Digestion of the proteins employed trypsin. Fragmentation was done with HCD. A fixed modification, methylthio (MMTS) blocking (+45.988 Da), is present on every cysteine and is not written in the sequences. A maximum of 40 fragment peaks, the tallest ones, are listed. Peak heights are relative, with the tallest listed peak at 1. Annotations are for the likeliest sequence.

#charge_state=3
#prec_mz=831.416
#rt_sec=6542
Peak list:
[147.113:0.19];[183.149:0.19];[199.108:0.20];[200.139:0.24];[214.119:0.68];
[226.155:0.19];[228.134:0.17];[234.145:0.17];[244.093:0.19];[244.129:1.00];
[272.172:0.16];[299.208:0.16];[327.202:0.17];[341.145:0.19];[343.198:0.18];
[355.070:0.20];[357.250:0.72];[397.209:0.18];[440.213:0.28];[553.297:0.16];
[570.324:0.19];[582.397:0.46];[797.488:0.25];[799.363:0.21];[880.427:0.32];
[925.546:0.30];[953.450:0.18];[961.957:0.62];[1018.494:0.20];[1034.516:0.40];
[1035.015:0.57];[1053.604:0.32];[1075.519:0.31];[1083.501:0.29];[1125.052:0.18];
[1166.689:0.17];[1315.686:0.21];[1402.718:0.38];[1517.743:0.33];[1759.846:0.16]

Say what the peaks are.
147.113	y1
357.250	y3
582.397	y5
797.488	y7
925.546	y8
1053.604	y9
1166.689	y10
1315.686	y11
1402.718	y12
1517.743	y13
1759.846	y15
880.427	y15++
961.957	y16++
1018.494	y17++
1075.519	y18++
1125.052	y19++
244.129	b3
343.198	b4
570.324	b6
953.450	y16-NH3++
440.213	b5-NH3
553.297	b6-NH3
200.139	int(NI-CO)
214.119	int(VN)
226.155	int(PK)
228.134	int(NI)
244.093	int(QD)
327.202	int(VNI)

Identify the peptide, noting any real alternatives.
SGVVNIYNQDSCLQQTNPKPIK
Confidence in the match: confident

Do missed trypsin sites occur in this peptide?
Missed cleavages: none.

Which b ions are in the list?
b3, b4 and b6.